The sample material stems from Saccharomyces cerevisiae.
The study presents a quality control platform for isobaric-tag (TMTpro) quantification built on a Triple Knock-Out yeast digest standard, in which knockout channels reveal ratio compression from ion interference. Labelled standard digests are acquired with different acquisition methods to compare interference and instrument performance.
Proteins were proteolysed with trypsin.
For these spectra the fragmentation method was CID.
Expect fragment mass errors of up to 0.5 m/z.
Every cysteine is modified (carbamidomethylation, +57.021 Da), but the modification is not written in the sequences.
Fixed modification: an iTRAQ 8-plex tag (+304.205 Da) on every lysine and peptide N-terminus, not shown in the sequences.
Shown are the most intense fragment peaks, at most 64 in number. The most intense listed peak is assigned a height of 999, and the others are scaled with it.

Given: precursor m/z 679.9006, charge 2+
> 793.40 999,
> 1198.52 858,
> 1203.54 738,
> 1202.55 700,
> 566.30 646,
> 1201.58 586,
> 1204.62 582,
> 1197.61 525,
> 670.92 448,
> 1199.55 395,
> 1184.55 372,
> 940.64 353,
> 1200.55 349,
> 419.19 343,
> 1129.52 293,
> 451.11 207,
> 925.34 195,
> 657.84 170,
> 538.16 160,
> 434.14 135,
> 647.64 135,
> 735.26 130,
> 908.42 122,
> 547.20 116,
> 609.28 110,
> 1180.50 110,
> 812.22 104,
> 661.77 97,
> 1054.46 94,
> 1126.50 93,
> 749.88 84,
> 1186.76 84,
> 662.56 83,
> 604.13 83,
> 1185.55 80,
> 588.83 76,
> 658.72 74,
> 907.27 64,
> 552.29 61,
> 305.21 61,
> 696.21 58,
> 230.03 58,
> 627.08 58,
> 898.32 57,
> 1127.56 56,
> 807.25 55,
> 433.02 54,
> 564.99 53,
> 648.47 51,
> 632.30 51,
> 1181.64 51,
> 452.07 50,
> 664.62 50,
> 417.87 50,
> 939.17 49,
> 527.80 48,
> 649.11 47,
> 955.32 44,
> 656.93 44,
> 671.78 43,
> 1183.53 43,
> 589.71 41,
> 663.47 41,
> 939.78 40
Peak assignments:
552.29  y2 +TK
609.28  y3 +G
793.40  y5 +PS
940.64  y6 +F
419.19  b1 +N
566.30  b2 +F
807.25  b5 +PSG
908.42  b6 +T
538.16  a2
670.92  parent-H2O^2+
Match: NFPSGTK
Posterior probability: 99%
Other candidates: none
Modifications: only the fixed ones; Molecular formula: C47[13C]14H99N15[15N]2O17; Monoisotopic mass: 1357.7815 Da; Explained intensity: 27%; Bond coverage: 5 of 6; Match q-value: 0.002; Protein: Homoserine kinase (THR1, P17423)